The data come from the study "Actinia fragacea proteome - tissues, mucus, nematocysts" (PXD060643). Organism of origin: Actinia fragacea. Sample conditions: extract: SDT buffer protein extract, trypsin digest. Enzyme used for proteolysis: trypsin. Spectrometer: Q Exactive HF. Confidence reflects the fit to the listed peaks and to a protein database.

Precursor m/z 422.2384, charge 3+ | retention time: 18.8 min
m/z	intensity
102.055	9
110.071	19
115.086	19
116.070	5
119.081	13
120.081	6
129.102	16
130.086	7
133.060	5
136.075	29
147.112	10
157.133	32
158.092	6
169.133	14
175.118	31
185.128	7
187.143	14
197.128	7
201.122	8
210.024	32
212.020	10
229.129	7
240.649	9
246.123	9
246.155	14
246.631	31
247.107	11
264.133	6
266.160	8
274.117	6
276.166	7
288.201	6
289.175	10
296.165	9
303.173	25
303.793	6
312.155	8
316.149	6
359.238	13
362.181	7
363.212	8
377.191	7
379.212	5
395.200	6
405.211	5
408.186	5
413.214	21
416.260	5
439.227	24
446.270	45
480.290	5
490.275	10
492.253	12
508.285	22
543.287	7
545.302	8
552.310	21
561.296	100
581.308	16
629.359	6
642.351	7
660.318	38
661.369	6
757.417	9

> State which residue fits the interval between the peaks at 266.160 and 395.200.
Delta = 129.040; match: glutamate (E) (residue mass 129.043).

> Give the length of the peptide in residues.
11 residues long.

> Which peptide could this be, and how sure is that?
KHEIPVDSLAR, high, 99%

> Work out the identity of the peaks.
immonium E = 102.055, immonium H = 110.071, y1-17 = 158.092, y1 = 175.118, y2-17 = 229.129, y2 = 246.155, b2 = 266.160, b5^2 = 303.173, int PVD = 312.155, int DSL = 316.149, y3 = 359.238, b3-18 = 377.191, y7^2 = 379.212, b3 = 395.200, y4 = 446.270, a4 = 480.290, b4-18 = 490.275, b4 = 508.285, y5-18 = 543.287, y5 = 561.296, y6-18 = 642.351, y7 = 757.417

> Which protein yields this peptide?
Acyl-CoA dehydrogenase family member 10-like (LOC116292790, A0A6P8HTJ2, Actinia tenebrosa), residues 255 to 265.

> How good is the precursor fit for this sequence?
Theoretical m/z 422.2385; mass error -0.1 ppm.